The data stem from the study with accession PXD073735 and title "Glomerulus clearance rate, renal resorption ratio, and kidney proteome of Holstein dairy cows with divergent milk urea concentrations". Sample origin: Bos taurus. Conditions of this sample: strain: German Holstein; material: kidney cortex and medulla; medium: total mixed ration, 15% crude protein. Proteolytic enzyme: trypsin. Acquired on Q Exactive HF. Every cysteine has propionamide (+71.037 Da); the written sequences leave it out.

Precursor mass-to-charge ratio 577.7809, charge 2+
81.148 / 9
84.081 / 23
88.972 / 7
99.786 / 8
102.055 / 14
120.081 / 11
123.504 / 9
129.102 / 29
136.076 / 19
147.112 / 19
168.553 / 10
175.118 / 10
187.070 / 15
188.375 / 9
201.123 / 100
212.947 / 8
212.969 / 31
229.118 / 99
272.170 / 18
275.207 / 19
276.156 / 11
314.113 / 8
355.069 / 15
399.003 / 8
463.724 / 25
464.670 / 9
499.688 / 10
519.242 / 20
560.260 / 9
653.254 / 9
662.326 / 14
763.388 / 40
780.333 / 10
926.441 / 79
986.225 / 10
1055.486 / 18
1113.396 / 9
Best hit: VEYTEEEKK - 0.99
Modified residues: none; Theoretical neutral mass: 1153.5503 Da; Precursor error: -2.6 ppm; Share of listed intensity explained: 67%; Backbone bonds with an ion: 6 of 8; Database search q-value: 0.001; From protein: Phenylalanine-4-hydroxylase (PAH, Q2KIH7); Residues whose order the peaks leave open: none
Peak annotations: 84.081 imm. K-NH3; 102.055 imm. E; 129.102 y1-H2O; 136.076 imm. Y; 147.112 y1; 201.123 a2; 229.118 b2; 275.207 y2; 463.724 y7^2; 519.242 y8-H2O^2; 662.326 y5; 763.388 y6; 926.441 y7; 1055.486 y8